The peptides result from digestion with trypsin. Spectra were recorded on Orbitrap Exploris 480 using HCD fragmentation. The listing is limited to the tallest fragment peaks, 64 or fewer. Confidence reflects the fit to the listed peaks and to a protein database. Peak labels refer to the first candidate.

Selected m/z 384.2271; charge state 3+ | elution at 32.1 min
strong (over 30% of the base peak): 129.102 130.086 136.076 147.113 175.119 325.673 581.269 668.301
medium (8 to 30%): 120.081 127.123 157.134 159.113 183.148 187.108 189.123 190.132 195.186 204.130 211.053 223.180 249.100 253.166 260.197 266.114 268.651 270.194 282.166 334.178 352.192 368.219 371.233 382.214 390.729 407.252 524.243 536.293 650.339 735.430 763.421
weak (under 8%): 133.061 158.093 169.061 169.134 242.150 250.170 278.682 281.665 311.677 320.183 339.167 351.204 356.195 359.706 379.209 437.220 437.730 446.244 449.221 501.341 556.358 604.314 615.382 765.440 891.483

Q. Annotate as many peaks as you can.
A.
* 129.102 = y1-H2O
* 130.086 = y1-NH3
* 147.113 = y1
* 204.130 = b3++
* 253.166 = b2-NH3
* 260.197 = y2
* 268.651 = b4++
* 270.194 = b2
* 325.673 = b5++
* 356.195 = NLQ internal
* 371.233 = y3-NH3
* 382.214 = b6++
* 407.252 = b3
* 437.730 = b7-NH3++
* 446.244 = b7++
* 501.341 = y4
* 536.293 = b4
* 615.382 = y5
* 650.339 = b5
* 735.430 = a6
* 763.421 = b6
* 891.483 = b7

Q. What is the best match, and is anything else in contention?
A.
#1 LRHENLQLK, probability 99%

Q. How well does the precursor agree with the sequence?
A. That is an error of -2.1 ppm, since the calculated m/z is 384.2279.

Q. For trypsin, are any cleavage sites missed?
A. Yes; the enzyme missed 1, after R2.

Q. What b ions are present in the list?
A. b2, b3, b4, b5, b6 and b7.